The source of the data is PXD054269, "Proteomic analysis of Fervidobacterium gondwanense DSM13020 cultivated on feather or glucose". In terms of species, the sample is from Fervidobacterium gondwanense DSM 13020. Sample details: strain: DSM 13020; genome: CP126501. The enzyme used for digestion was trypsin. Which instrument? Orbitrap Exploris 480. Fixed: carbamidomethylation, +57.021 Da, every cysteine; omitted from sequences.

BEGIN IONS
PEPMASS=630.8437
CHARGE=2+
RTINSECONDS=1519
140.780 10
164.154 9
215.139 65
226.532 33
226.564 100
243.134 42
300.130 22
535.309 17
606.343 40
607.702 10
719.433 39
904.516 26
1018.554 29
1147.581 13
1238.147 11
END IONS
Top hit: LENGQIASTTVK
Estimated confidence: near certain, 99%
Alternatives: none
Mods: none; Chemical formula: C53H93N15O20; Monoisotopic mass: 1259.6721 Da; Precursor mass error: +0.6 ppm; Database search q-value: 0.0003; Organism: Fervidobacterium gondwanense
Peak identities:
215.139: a2+
243.134: b2+
300.130: int(NGQ)
535.309: y5+
606.343: y6+
719.433: y7+
904.516: y9+
1018.554: y10+
1147.581: y11+